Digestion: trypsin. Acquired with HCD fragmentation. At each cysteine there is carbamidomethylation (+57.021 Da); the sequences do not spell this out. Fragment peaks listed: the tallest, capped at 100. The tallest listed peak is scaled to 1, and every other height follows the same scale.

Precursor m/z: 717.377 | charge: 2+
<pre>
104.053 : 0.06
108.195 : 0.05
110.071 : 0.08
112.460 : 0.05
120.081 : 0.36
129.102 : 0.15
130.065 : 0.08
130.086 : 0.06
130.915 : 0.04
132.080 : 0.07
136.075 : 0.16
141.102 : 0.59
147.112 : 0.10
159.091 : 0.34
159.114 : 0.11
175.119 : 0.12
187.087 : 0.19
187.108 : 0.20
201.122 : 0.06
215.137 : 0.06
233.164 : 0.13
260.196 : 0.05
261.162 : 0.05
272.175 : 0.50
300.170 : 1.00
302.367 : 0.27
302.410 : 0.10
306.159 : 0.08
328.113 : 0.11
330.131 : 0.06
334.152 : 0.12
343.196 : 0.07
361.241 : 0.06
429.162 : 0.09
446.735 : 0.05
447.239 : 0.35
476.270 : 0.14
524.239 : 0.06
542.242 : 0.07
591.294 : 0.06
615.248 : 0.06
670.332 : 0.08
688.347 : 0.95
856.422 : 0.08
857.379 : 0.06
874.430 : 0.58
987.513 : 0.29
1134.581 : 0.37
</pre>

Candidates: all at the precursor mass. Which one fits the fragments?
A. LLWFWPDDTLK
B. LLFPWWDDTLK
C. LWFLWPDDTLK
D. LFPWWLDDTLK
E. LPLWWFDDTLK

Candidate C, LWFLWPDDTLK. A count of matched b and y ions gives 7 for A, 5 for B, 11 for C, 6 for D and 5 for E.

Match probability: 99%
Annotation:
* 120.081 = Imm-F
* 129.102 = y1-18
* 130.086 = y1-17
* 147.112 = y1
* 159.091 = Imm-W
* 215.137 = internal-TL
* 233.164 = internal-FL-28
* 260.196 = y2
* 261.162 = internal-FL
* 272.175 = a2
* 300.170 = b2
* 306.159 = internal-WF-28
* 328.113 = internal-PDD
* 334.152 = internal-WF
* 361.241 = y3
* 429.162 = internal-PDDT
* 447.239 = b3
* 476.270 = y4
* 542.242 = internal-PDDTL
* 591.294 = y5
* 670.332 = y6-18
* 688.347 = y6
* 856.422 = y7-18
* 874.430 = y7
* 987.513 = y8
* 1134.581 = y9